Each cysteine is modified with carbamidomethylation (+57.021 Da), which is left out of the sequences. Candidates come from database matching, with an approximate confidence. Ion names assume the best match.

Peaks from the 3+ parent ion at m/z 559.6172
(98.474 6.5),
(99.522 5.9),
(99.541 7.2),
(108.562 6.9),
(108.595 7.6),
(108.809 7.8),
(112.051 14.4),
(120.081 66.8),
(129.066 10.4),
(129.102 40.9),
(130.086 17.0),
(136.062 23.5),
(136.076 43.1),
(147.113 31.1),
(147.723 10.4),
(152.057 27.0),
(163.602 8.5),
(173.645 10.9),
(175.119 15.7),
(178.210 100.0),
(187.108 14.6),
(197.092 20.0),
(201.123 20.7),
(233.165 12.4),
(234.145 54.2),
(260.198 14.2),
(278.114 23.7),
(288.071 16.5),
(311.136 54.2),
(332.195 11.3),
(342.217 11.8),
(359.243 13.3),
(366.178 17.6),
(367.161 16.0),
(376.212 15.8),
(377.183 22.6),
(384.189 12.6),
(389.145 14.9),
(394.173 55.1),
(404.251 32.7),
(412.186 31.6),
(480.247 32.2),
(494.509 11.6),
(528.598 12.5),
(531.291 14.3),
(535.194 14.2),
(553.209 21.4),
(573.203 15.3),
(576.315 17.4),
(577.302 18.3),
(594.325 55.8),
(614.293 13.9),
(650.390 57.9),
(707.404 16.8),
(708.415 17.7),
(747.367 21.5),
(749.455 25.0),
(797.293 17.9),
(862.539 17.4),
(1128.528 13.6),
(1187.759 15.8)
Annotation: 120.081: imm(F), 650.390: y_5, 136.076: imm(Y), 129.102: y_1-H2O, 147.113: y_1, 749.455: y_6, 377.183: internal VYN, 553.209: b_4, 797.293: b_6-H2O, 862.539: y_7, 130.086: y_1-NH3, 573.203: internal YM(ox)FD, 389.145: b_3-NH3, 260.198: y_2, 535.194: b_4-H2O
Call: QNYM(ox)FDIVYNILK
Confidence: 99%
Other contenders: none
Formula: C78H117N17O22S
Monoisotopic mass: 1675.8280 Da
Mass error: +1.1 ppm
Intensity explained: 30%
Bond coverage: 6 of 12
Precursor neutral mass: 1675.830 Da
Stretches of unproven order: Q1-M4, F5-D6, Y9-I11

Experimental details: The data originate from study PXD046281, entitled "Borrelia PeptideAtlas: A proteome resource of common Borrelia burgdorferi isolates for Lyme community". Derived from Borreliella burgdorferi. The sample: run type: fraction series; strain: B31-5A4; extract: total proteome, high pH reversed-phase fractionation; fraction: fraction 1.